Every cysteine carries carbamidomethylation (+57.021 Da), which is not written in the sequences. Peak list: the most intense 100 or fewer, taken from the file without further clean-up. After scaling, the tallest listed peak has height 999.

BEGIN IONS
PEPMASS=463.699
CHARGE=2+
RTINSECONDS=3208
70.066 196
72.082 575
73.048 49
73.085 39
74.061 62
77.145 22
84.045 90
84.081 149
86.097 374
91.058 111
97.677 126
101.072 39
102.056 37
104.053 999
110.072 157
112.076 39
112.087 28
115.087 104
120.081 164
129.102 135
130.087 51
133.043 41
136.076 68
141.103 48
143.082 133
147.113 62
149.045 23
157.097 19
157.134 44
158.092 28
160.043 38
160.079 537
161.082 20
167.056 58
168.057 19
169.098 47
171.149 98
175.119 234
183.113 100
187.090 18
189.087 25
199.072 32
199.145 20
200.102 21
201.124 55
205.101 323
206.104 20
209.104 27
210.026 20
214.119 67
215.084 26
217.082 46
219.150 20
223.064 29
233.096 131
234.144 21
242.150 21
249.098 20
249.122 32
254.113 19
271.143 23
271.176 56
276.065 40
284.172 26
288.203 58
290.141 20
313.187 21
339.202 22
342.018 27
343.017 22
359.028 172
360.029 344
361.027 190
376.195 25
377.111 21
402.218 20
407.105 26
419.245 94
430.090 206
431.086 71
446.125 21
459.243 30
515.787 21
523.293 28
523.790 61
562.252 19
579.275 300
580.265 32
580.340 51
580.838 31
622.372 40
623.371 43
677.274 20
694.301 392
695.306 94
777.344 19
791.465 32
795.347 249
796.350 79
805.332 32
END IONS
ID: MTDCMLR
Confidence: 99%
Mods: only the fixed ones
Formula: C35H63N11O12S3
Monoisotopic mass: 925.3820 Da
Share of listed intensity explained: 40%
Organism: Leishmania tarentolae
Residues the ladder does not order: none
Labelled peaks: 175.119 (y1); 288.203 (y2); 419.245 (y3); 579.275 (y4); 290.141 (y4^2); 694.301 (y5); 795.347 (y6); 233.096 (b2); 158.092 (y1-17); 271.176 (y2-17); 402.218 (y3-17); 562.252 (y4-17); 677.274 (y5-17); 777.344 (y6-18); 215.084 (b2-18); 205.101 (a2); 377.111 (int(TDC)); 407.105 (int(DCM)); 74.061 (imm(T)); 86.097 (imm(L/I)); 104.053 (imm(M)); 112.087 (imm(R-17)); 133.043 (imm(C(cam))); 206.104 (a2 iso1); 695.306 (y5 iso1); 796.350 (y6 iso1)

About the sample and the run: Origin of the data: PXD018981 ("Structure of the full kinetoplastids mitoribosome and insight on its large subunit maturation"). Organisms in this study: Leishmania tarentolae and Trypanosoma cruzi cruzi. Proteins precipitated in cold ammonium acetate/methanol, digested with trypsin, analysed by nanoLC-MS/MS on a Q Exactive Plus with EASY-nanoLC 1000, label-free. Enzymatic digestion was performed using trypsin. Fragmentation = HCD.